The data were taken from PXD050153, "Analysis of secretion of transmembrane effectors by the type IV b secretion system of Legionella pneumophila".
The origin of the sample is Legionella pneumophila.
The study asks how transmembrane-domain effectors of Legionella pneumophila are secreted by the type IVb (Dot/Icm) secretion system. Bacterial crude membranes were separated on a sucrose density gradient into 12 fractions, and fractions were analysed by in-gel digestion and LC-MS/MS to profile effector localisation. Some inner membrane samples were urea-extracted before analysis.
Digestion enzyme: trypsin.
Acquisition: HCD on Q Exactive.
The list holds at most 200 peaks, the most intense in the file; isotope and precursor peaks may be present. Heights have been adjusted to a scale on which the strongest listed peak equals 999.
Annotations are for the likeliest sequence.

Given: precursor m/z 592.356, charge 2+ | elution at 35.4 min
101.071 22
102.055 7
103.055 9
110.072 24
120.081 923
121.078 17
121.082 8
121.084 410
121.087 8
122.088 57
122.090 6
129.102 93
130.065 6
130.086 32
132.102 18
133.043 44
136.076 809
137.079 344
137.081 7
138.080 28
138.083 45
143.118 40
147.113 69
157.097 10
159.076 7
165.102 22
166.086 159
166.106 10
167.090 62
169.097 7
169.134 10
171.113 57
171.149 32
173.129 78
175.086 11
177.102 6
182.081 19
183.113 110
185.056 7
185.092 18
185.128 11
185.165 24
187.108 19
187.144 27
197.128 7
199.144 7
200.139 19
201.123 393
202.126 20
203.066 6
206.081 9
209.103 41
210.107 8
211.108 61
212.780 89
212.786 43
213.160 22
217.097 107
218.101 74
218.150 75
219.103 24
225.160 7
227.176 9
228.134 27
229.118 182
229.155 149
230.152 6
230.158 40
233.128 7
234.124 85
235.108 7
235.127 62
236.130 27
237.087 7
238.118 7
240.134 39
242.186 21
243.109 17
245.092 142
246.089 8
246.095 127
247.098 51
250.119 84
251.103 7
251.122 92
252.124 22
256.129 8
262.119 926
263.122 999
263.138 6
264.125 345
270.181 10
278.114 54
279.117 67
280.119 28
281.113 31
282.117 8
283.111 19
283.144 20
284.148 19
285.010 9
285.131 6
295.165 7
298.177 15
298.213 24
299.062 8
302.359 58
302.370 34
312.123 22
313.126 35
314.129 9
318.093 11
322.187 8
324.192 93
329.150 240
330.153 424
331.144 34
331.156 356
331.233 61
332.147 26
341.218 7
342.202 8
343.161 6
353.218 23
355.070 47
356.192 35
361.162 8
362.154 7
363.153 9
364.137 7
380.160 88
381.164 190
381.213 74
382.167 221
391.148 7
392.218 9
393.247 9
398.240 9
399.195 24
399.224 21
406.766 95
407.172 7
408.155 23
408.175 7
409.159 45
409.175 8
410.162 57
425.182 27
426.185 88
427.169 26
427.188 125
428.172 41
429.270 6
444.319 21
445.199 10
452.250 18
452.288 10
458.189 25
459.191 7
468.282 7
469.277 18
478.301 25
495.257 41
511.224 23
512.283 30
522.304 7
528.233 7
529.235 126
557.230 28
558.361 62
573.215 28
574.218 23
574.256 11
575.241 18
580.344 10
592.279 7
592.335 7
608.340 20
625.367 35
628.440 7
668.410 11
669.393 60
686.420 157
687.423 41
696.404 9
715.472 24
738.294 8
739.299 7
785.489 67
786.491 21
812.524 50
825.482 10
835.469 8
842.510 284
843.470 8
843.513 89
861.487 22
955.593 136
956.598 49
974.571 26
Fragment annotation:
mz,ion
147.113,y1
218.150,y2
331.233,y3
444.319,y4
558.361,y5
686.420,y6
785.489,y7
393.247,y7++
842.510,y8
955.593,y9
478.301,y9++
229.118,b2
342.202,b3
399.224,b4
129.102,y1-H2O
130.086,y1-NH3
200.139,y2-H2O
669.393,y6-NH3
825.482,y8-NH3
211.108,b2-H2O
324.192,b3-H2O
381.213,b4-H2O
608.340,b6-H2O
835.469,b8-H2O
102.055,a1
201.123,a2
101.071,immonium Q
202.126,a2 isotope
687.423,y6 isotope
786.491,y7 isotope
843.513,y8 isotope
956.598,y9 isotope
Peptide: EVLGVQNILAK
Probability: 99%
Modified residues: none
Chemical formula: C53H94N14O16
Monoisotopic mass: 1182.6972 Da
Protein: Small ribosomal subunit protein uS5 (rpsE, Q5ZYM6)
Position in protein: 117-127
Taxon: Legionella pneumophila
Measured neutral mass: 1182.697 Da
Peptide ends: one end was not made by the enzyme
Order taken from the database: E1-V2